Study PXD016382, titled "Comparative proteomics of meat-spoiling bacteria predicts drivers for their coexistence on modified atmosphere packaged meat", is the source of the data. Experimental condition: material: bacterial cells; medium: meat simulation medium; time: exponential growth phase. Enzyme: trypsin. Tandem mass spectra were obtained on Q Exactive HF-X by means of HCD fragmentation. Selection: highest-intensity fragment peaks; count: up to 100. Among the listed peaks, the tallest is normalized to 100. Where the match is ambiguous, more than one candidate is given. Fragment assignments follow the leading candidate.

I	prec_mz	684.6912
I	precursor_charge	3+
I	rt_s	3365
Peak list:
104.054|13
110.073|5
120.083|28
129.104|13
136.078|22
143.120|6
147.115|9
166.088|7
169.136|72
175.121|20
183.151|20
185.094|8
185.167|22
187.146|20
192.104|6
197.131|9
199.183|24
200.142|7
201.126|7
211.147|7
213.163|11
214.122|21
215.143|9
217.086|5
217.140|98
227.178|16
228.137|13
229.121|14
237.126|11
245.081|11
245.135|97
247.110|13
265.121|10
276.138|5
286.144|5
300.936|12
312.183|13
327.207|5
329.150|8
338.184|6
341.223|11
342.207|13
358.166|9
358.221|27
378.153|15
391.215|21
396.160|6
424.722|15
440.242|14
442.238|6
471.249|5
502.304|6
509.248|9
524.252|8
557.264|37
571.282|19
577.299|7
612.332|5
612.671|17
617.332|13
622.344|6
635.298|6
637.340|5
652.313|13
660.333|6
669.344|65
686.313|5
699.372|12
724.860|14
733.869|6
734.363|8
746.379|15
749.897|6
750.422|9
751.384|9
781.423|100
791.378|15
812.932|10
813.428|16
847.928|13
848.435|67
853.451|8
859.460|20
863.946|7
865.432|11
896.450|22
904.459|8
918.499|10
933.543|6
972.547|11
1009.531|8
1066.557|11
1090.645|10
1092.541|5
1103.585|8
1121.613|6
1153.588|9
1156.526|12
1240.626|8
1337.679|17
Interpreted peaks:
781.42,y(6)
217.14,a(2)
245.14,b(2)
669.34,y(12)(2+)
557.26,internal PSSGLD
358.22,b(3)
199.18,internal IL-CO
896.45,y(7)
391.22,y(6)(2+)
175.12,y(1)
183.15,internal PL-CO
571.28,y(4)
1337.68,y(12)
227.18,internal IL
791.38,y(14)(2+)
229.12,internal LD
724.86,y(13)-H2O(2+)
440.24,y(3)
104.05,imm(M)
342.21,internal ILD
312.18,y(2)
847.93,y(15)(2+)
1066.56,y(9)
245.08,internal DE
1153.59,y(10)
358.17,internal LDE
904.46,y(16)(2+)
1009.53,y(8)
1240.63,y(11)
185.09,internal PS
734.36,y(13)(2+) M+1
329.15,internal PSSG
201.13,internal LD-CO
577.30,y(10)(2+)
211.15,internal PL
733.87,y(13)(2+)
442.24,internal PSSGL
660.33,y(12)-H2O(2+)
110.07,imm(H)
471.25,internal ILDE
217.09,internal DE-CO
286.14,y(4)(2+)
Best candidate: LMILDEPSSGLDPLMQHR - secure
Mods: none | Monoisotopic mass: 2051.0180 Da | Precursor mass error: +16.4 ppm | Share of listed intensity explained: 53% | Bond coverage: 15 of 17 | Order not fixed by the main ion series: L1-M2, P13-L14